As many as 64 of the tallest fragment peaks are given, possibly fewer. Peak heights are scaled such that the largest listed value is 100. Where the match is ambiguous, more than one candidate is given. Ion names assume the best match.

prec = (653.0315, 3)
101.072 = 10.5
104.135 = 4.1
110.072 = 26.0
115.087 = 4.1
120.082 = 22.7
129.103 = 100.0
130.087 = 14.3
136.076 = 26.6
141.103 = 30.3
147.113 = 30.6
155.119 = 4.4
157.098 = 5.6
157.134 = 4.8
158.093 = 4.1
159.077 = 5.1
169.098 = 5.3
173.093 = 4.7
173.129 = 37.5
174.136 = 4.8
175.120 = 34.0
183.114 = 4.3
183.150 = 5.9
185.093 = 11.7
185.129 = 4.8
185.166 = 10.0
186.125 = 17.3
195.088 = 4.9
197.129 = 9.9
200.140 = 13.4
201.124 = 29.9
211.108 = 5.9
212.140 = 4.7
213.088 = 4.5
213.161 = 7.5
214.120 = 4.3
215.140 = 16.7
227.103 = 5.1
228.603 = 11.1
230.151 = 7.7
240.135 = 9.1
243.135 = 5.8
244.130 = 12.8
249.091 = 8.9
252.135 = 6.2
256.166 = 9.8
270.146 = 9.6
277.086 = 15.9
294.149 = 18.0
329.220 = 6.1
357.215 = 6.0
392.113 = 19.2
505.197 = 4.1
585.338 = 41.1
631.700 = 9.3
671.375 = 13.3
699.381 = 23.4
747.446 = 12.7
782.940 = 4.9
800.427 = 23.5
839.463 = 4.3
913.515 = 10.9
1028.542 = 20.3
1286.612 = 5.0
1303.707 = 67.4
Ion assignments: 129.103 [y1-H2O] | 130.087 [y1-NH3] | 147.113 [y1] | 212.140 [b2-H2O] | 230.151 [b2] | 294.149 [y2] | 329.220 [b3] | 631.700 [prec-CH4SO+++] | 671.375 [b6] | 747.446 [y7] | 782.940 [b16++] | 839.463 [b8]
Ranked matches:
1. KTVGVE(cam)PAADGKGVVVVM(ox)K, probability 35%
Neutral mass: 1956.073 Da

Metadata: The sample under study is from Mus musculus. The protease used was trypsin. Recorded on Q Exactive HF. Where isotope peaks gave a fragment's charge, it was converted to its singly charged m/z.